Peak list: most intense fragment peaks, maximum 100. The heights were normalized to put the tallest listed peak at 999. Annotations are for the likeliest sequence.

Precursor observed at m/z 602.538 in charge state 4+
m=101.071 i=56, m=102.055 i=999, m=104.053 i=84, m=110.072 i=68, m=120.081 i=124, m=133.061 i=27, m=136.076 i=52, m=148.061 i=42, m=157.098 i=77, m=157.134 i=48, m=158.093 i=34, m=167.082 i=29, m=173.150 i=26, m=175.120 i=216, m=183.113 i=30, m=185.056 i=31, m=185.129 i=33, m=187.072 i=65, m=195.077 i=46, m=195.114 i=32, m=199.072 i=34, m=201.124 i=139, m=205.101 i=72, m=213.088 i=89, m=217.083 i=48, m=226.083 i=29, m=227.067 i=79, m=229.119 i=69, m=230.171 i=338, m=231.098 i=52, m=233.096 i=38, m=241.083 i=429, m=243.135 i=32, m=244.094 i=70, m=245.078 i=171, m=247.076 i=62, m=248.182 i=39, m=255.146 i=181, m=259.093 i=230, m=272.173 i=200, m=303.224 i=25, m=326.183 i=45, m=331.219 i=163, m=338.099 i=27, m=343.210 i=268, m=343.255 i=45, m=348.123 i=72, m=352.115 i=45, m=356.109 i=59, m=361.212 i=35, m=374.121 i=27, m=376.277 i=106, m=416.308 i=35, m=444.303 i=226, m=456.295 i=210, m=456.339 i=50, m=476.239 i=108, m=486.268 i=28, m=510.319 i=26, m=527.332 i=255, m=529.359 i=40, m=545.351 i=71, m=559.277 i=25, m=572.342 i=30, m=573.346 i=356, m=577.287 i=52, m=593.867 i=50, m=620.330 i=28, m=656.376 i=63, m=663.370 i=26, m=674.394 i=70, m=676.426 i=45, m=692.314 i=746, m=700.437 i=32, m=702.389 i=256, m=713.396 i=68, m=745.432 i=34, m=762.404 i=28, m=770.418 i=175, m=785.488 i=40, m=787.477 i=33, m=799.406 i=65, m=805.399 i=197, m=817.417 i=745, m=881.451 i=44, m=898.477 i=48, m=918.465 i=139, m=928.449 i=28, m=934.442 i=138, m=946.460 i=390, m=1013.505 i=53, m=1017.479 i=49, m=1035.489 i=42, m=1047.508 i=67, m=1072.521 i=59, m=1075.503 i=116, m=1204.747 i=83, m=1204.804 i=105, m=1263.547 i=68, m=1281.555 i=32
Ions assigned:
102.055: immonium E
692.314: b4
230.171: whole tag
343.210: y3
527.332: y5
175.120: y1
456.295: y4
272.173: y2
805.399: b5
255.146: y2-NH3
770.418: y8
934.442: b6
476.239: b2
104.053: immonium M
348.123: int TMD
244.094: int GGE
713.396: y7
1263.547: b9-H2O
656.376: y6
101.071: immonium Q
1013.505: y10
577.287: b3
1017.479: b7-H2O
898.477: y9
326.183: y3-NH3
881.451: y9-NH3
1035.489: b7
361.212: b1
158.093: y1-NH3
1281.555: b9
226.083: int GGE-H2O
559.277: b3-H2O
Possible identities: {"(tmt)-MDTDLETMDLDQGGEALAPR": "99%"}
Formula: C96[13C]4H164N25[15N]O38S2
Calculated mass: 2406.1246 Da
Explained intensity: 45%
Backbone bonds with an ion: 18 of 19
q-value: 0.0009
Stretches of unproven order: M8-D9

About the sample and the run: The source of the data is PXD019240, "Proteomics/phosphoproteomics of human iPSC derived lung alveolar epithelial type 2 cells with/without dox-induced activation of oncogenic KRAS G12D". The sample is from Homo sapiens. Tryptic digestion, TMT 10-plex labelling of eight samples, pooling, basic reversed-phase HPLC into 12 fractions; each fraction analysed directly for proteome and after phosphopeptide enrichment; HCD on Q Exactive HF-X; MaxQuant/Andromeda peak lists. Experimental condition: strain: iPSC line with NKX2-1 GFP and SFTPC tdTomato reporters; material: iPSC-derived alveolar epithelial type 2 cells; genotype: doxycycline-inducible KRAS G12D in AAVS1; extract: whole proteome; tmt mix: doxycycline vs vehicle. The protease used was trypsin. Data acquired on Q Exactive HF-X. Peaks come from MaxQuant's processed lists, in which most multiply charged fragments are given as 1+.